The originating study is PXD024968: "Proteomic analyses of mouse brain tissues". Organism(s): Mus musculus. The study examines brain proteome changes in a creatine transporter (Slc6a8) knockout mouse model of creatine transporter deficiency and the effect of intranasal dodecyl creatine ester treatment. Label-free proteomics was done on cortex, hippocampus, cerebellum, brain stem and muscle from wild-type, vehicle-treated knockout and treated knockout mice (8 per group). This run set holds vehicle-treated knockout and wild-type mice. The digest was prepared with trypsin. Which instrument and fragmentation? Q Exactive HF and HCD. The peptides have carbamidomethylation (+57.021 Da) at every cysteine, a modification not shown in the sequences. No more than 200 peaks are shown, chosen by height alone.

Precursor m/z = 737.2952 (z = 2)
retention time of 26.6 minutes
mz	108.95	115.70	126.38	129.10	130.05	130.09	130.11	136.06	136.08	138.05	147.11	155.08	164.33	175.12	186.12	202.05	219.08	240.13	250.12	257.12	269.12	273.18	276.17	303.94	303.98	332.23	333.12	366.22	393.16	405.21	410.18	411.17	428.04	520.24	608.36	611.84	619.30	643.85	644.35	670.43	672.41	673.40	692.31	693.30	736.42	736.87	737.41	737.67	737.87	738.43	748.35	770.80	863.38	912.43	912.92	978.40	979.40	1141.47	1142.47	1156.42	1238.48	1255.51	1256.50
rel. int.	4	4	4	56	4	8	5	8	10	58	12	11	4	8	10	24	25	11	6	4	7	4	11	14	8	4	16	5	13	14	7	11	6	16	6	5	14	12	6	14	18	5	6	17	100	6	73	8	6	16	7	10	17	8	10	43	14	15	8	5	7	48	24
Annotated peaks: 175.12 (y1 +R) | 276.17 (y2 +T) | 405.21 (y3 +E) | 520.24 (y4 +D) | 619.30 (y5 +V) | 748.35 (y6 +E) | 863.38 (y7 +D) | 978.40 (y8 +D) | 1141.47 (y9 +Y) | 1255.51 (y10 +N) | 219.08 (b2 +AM[+15.9949]) | 333.12 (b3 +N) | 1238.48 (y10-NH3) | 155.08 (b2-CH4SO) | 269.12 (b3-CH4SO) | 136.08 (immonium Y) | 979.40 (y8 isotope) | 1142.47 (y9 isotope)
Rank 1: AM[+15.9949]NYDDEVDETR
Reliability: 99%
PTMs: oxidation on M2
Calculated mass: 1472.5726 Da
Precursor mass error: +2.2 ppm
Share of listed intensity explained: 31%
Protein: Titin (Ttn, A2ASS6)
Protein positions: 33010-33021